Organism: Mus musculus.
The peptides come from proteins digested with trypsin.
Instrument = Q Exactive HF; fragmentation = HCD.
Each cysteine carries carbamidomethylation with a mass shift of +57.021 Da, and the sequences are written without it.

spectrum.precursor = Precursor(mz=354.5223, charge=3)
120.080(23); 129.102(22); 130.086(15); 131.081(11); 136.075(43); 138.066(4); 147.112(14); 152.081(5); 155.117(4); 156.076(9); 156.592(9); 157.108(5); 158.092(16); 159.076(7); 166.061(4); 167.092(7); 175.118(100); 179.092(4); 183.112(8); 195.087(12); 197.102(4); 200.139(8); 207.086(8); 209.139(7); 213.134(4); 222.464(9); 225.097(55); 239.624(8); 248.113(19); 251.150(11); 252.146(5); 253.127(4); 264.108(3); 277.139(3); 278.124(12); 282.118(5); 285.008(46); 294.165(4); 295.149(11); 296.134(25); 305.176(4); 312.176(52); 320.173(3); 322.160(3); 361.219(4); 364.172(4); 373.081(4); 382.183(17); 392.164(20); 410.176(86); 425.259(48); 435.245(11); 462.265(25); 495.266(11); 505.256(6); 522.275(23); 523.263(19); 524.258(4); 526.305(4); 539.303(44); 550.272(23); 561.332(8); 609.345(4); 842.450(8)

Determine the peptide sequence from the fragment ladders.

Precursor m/z = 354.5223, charge = 3+, neutral mass = 1060.545 Da.

y fragments, read from the C-terminus, starting with one water and one proton (19.018):
y1 175.118: +156.100 = R
y2 312.176: +137.058 = H
y3 425.259: +113.083 = L/I
y4 539.303: +114.044 = N
The last y ion falls 522.25 short of MH+, which corresponds to an unread stretch

In the b series, reading runs from the N-terminus and begins at a proton (1.007):
b2 225.097: +224.090 = a gap (could be H + S, in either order)
b3 296.134: +71.037 = A
b4 410.176: +114.042 = N
b5 523.263: +113.087 = L/I

From these steps alone: [224.090 Da]ANLNLHR. L stands for leucine or isoleucine, which have the same mass.

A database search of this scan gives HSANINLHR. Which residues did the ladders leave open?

The gap of 224.090 is HS, calculated 224.091.
The peptide's calculated mass is 1060.553 Da.

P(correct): 99%
Peak assignments: y1 (175.12) | b4 (410.18) | b2 (225.10) | y2 (312.18) | y3 (425.26) | y4 (539.30) | b3 (296.13) | y4-NH3 (522.28) | b4-H2O (392.16) | b5 (523.26) | a4 (382.18) | y1-NH3 (158.09) | b3-H2O (278.12) | y2-NH3 (295.15) | int(LH) (251.15) | int(SA-CO) (131.08) | a5 (495.27) | y2^2 (156.59) | b2-H2O (207.09) | int(SA) (159.08) | y1-H2O (157.11) | a2 (197.10) | b5-H2O^2 (253.13) | y2-H2O (294.17) | y3^2 (213.13)